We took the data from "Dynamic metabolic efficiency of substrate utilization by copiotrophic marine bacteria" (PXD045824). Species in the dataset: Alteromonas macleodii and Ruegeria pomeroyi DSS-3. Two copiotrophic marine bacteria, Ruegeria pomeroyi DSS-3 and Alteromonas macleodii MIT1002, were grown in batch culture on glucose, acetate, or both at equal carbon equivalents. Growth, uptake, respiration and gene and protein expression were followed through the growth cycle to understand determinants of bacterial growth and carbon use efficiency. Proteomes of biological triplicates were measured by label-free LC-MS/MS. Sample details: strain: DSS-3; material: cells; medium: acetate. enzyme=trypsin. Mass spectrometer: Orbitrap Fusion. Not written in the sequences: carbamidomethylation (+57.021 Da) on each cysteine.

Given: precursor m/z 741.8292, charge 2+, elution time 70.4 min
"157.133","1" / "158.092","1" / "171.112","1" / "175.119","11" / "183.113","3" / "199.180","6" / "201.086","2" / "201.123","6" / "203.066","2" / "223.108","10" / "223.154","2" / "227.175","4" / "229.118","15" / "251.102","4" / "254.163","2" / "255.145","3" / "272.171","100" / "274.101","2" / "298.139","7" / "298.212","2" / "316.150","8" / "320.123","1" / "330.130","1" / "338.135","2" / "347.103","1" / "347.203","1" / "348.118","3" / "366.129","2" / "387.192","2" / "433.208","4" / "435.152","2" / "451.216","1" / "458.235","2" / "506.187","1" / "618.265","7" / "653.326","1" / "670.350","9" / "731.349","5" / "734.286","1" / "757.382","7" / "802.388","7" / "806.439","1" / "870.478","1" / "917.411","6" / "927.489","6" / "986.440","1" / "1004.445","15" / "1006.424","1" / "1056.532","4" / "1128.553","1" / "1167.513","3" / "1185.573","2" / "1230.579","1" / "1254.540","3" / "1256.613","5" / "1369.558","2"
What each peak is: 175.119 -> y1 +R, 272.171 -> y2 +P, 458.235 -> y4 +AD, 618.265 -> y5 +C, 731.349 -> y6 +L, 802.388 -> y7 +A, 917.411 -> y8 +D, 1004.445 -> y9 +S, 1167.513 -> y10 +Y, 1254.540 -> y11 +S, 1369.558 -> y12 +D, 229.118 -> b2 +LD, 316.150 -> b3 +S, 158.092 -> y1-NH3, 254.163 -> y2-H2O, 255.145 -> y2-NH3, 986.440 -> y9-H2O, 298.139 -> b3-H2O, 201.123 -> a2, 203.066 -> internal-DS, 223.108 -> internal-SY-CO, 251.102 -> internal-SY, 274.101 -> internal-SDA, 320.123 -> internal-SYS-H2O, 338.135 -> internal-SYS, 347.103 -> internal-CAD, 348.118 -> internal-DSY-H2O, 366.129 -> internal-DSY
Candidates, best first: {"LDSYSDALCADPR": "65%", "LDSYSDAICADPR": "35%"}
The sequence fits with Ile and with Leu.
Probably co-isolated: IIAEEGLSPPEATR, charge 2, m/z 741.89; its peaks: 227.175 -> b2, 298.212 -> b3, 347.203 -> y3, 670.350 -> y6, 757.382 -> y7, 927.489 -> y9, 1056.532 -> y10, 1185.573 -> y11, 1256.613 -> y12